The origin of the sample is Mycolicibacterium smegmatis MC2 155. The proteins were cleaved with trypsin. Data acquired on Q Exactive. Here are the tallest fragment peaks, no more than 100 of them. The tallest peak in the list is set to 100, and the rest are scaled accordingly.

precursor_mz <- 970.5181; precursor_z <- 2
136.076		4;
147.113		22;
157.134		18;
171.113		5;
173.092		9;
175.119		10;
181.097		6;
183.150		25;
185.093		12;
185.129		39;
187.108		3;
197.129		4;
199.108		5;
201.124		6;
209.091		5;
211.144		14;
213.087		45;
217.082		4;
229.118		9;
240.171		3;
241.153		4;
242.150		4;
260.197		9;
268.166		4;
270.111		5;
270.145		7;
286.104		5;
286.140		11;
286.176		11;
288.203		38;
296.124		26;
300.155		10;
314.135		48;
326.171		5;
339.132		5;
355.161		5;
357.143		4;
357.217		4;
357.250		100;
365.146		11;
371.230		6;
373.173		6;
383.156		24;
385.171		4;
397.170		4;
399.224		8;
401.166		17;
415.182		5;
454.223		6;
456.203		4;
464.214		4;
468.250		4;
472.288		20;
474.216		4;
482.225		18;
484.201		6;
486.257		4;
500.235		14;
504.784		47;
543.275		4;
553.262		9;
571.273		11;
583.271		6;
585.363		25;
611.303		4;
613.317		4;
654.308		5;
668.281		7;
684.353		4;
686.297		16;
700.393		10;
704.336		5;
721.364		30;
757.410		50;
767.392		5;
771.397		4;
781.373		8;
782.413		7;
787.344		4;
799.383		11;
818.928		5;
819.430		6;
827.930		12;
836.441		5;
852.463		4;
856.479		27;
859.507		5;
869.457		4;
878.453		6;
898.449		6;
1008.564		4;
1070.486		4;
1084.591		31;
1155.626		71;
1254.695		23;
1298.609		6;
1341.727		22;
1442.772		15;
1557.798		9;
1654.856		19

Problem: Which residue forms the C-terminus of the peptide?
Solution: Lysine (K).

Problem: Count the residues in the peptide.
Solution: 19 residues long.

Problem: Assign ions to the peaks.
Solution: 147.113: y1 +K | 260.197: y2 +I | 357.250: y3 +P | 585.363: y5 +ID | 700.393: y6 +D | 757.410: y7 +G | 856.479: y8 +V | 1084.591: y10 +DL | 1155.626: y11 +A | 1254.695: y12 +V | 1341.727: y13 +S | 1442.772: y14 +T | 1557.798: y15 +D | 1654.856: y16 +P | 827.930: y16²⁺ | 878.453: y17²⁺ +T | 185.129: b2 +LA | 286.176: b3 +T | 818.928: y16-H2O²⁺ | 869.457: y17-H2O²⁺ | 268.166: b3-H2O | 767.392: b8-H2O | 157.134: a2 | 171.113: internal-VA | 173.092: internal-AT | 181.097: internal-TP-H2O | 183.150: internal-PI-CO | 185.093: internal-PD-CO | 187.108: internal-SV | 199.108: internal-TP | 201.124: internal-DL-CO | 211.144: internal-PI | 213.087: internal-PD | 217.082: internal-DT | 229.118: internal-DL | 270.145: internal-ATP | 286.140: internal-VAD | 296.124: internal-TPD-H2O | 300.155: internal-ADL | 314.135: internal-TPD | 326.171: internal-IDP | 373.173: internal-SVAD | 385.171: internal-ATPD | 399.224: internal-VADL | 401.166: internal-PDTS | 415.182: internal-TPDT | 500.235: internal-PDTSV | 571.273: internal-PDTSVA | 819.430: y16-H2O²⁺ M+1

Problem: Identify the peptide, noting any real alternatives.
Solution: LATPDTSVADLVGDIDPIK (confidence 99%)

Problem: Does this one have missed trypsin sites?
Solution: No missed cleavages.